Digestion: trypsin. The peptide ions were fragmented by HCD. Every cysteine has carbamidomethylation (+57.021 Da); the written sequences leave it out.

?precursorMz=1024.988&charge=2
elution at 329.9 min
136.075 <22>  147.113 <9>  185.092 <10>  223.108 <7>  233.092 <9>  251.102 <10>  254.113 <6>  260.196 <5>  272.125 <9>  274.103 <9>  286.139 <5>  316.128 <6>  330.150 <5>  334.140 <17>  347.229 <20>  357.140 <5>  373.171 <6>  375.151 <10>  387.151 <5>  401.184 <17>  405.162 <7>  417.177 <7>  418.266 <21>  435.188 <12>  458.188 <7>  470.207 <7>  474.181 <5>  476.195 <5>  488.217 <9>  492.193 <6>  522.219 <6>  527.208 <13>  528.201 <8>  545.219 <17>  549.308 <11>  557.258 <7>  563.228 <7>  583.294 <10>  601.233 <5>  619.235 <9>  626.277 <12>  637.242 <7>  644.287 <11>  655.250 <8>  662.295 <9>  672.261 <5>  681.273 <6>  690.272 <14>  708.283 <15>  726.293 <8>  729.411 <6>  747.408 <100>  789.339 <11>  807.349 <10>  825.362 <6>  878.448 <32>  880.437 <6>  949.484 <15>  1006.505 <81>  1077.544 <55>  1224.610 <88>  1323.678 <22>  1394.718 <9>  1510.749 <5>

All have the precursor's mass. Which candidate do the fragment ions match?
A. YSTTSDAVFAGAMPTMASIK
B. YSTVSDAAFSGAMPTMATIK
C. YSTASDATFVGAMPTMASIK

Candidate A. Counting the matched b and y ions gives 17 for A, 3 for B and 10 for C.

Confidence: 0.99
Fragment matches: {"147.11": "y1", "260.20": "y2", "347.23": "y3", "418.27": "y4", "549.31": "y5", "747.41": "y7", "878.45": "y8", "949.48": "y9", "1006.51": "y10", "1077.54": "y11", "1224.61": "y12", "1323.68": "y13", "1394.72": "y14", "251.10": "b2", "655.25": "b6", "726.29": "b7", "825.36": "b8", "233.09": "b2-H2O", "334.14": "b3-H2O", "435.19": "b4-H2O", "522.22": "b5-H2O", "637.24": "b6-H2O", "708.28": "b7-H2O", "807.35": "b8-H2O", "223.11": "a2", "274.10": "internal-SDA", "286.14": "internal-DAV", "330.15": "internal-MPT", "373.17": "internal-SDAV", "375.15": "internal-TSDA", "401.18": "internal-AMPT", "405.16": "internal-TTSD", "488.22": "internal-PTMAS", "136.08": "Y immonium"}